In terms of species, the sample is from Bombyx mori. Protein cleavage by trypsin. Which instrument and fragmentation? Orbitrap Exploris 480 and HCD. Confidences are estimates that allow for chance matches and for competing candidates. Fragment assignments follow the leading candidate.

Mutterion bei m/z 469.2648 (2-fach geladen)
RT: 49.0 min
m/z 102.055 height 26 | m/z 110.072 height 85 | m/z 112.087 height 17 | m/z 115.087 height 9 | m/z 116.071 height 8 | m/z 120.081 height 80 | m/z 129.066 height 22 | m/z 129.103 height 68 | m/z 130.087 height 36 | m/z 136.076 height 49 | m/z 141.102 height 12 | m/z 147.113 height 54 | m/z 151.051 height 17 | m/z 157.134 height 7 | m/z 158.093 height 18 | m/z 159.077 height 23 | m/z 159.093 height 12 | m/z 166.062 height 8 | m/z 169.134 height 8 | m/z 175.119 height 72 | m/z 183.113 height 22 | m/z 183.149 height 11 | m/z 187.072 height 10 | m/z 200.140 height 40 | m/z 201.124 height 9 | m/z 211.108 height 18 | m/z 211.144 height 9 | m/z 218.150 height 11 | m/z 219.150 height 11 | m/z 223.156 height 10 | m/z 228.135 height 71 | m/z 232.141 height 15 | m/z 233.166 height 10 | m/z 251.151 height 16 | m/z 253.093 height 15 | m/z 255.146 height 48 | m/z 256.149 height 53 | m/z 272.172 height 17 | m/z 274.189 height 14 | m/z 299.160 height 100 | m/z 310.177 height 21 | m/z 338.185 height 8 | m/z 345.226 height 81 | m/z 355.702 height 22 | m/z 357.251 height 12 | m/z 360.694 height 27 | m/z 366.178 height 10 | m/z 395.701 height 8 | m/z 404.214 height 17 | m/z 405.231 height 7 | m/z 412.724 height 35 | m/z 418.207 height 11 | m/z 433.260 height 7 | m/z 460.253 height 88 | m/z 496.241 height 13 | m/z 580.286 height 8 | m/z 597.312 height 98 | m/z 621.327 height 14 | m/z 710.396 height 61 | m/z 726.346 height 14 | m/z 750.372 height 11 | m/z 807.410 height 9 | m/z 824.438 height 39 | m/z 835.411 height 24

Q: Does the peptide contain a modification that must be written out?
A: Modifications to report: none.

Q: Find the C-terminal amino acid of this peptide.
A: R = arginine.

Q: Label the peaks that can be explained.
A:
- 175.119: y1 +R
- 232.141: y2 +G
- 345.226: y3 +I
- 460.253: y4 +D
- 597.312: y5 +H
- 299.160: y5 2+
- 710.396: y6 +L
- 355.702: y6 2+
- 824.438: y7 +N
- 412.724: y7 2+
- 228.135: b2 +IN
- 158.093: y1-NH3
- 580.286: y5-NH3
- 807.410: y7-NH3
- 404.214: y7-NH3 2+
- 211.108: b2-NH3
- 200.140: a2
- 223.156: int LH-CO
- 251.151: int LH
- 253.093: int HD
- 366.178: int LHD
- 110.072: immonium H
- 112.087: immonium R-NH3

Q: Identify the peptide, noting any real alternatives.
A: INLHDIGR, almost certain, 99%

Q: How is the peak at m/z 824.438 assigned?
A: The identity of the m/z 824.438 peak is y7: the last 7 residues (NLHDIGR), charge 1+.